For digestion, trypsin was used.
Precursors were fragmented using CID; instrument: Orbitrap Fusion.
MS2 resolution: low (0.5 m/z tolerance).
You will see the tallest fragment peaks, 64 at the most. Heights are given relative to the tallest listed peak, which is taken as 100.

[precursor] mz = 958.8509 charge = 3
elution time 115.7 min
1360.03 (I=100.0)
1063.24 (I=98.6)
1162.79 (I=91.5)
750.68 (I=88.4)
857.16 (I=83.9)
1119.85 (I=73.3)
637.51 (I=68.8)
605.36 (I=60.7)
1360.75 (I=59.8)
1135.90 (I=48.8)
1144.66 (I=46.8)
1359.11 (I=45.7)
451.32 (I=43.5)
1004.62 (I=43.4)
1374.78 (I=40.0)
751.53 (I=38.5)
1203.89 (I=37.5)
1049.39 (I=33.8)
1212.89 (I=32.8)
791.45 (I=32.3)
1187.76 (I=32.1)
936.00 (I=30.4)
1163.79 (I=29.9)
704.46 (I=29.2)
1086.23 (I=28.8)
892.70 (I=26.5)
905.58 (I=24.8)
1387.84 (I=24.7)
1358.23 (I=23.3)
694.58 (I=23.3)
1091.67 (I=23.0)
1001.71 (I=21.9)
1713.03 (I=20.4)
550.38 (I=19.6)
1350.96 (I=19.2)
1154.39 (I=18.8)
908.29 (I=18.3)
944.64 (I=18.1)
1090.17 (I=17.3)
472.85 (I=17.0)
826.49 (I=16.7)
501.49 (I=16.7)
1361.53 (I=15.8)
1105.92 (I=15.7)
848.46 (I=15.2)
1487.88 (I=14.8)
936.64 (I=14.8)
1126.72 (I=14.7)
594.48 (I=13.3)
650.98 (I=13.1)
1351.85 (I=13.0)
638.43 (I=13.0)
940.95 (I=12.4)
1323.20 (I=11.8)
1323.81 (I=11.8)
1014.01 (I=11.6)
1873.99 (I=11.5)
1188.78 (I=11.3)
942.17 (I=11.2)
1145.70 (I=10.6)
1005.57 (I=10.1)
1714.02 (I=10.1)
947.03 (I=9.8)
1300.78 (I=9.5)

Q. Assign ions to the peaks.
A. y1 (451.32), y2 (550.38), y3 (637.51), y4 (750.68), y5 (944.64), y5++ (472.85), y6 (1001.71), y6++ (501.49), y8 (1187.76), y8++ (594.48), y9 (1300.78), y9++ (650.98), y10 (1387.84), y10++ (694.58), y13 (1713.03), y13++ (857.16), y14++ (892.70), y15++ (936.00), y17++ (1014.01), y19++ (1086.23), y20++ (1135.90), b4 (605.36), b5 (704.46), b6 (791.45), b7 (848.46), b8 (905.58), b9 (1004.62), b10 (1091.67), b11 (1162.79), b13 (1374.78), b14 (1487.88), b18 (1873.99), b20++ (1063.24), b21++ (1119.85), b23++ (1212.89), y20-H2O++ (1126.72), b11-H2O (1144.66), b22-H2O++ (1154.39), b23-H2O++ (1203.89), y3 13C (638.43), y4 13C (751.53), b9 13C (1005.57), b11-H2O 13C (1145.70), b11 13C (1163.79), y8 13C (1188.78), y13 13C (1714.02)

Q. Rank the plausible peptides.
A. [+304.2071]-GGADVSGGVSAPDISLGEGH[+57.0215]LSVK[+304.2071] [90%]

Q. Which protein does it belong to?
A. Neuroblast differentiation-associated protein AHNAK (AHNAK, Q09666), residues 5568 to 5591.